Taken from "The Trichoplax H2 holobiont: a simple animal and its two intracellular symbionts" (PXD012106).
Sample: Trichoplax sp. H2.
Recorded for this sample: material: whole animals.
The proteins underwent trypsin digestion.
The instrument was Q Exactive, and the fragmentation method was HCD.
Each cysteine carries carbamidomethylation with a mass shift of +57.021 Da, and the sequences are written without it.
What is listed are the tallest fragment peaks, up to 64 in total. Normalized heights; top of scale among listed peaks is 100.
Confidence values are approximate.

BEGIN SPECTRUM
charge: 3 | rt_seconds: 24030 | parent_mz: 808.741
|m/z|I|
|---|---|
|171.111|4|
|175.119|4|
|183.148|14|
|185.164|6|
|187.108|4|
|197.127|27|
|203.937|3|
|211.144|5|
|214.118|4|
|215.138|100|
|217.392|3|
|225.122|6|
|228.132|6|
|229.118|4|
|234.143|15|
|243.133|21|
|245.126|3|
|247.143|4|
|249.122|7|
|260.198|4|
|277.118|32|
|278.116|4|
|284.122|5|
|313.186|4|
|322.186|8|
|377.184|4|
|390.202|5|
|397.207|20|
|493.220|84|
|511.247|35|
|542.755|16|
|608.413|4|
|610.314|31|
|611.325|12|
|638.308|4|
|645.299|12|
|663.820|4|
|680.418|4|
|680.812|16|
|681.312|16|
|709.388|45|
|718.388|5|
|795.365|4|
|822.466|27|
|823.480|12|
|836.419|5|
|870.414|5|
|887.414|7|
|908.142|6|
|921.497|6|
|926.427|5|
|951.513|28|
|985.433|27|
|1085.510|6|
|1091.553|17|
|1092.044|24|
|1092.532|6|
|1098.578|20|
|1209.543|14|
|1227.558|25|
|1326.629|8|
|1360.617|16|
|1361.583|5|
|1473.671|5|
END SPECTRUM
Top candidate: EIPFREDGPADVFEIVVNYSK [99%]
PTMs: none
Matched intensity: 60%
Observed mass: 2423.201 Da
Peak assignments: 183.15: int(IP-CO), 211.14: int(IP), 214.12: int(VN), 215.14: a2, 225.12: b2-H2O, 234.14: y2, 243.13: b2, 245.13: int(PF), 247.14: int(VF), 249.12: int(FE-CO), 277.12: int(FE), 284.12: int(PAD), 313.19: int(VVN), 322.19: b5(2+), 377.18: int(VNY), 390.20: int(FEI), 397.21: y3, 511.25: y4, 610.31: y5, 645.30: int(PFRED), 663.82: b12(2+), 709.39: y6, 822.47: y7, 870.41: b7-NH3, 887.41: b7, 926.43: b8-H2O, 951.51: y8, 1091.55: y19(2+), 1098.58: y9, 1209.54: b11-H2O, 1227.56: b11, 1326.63: b12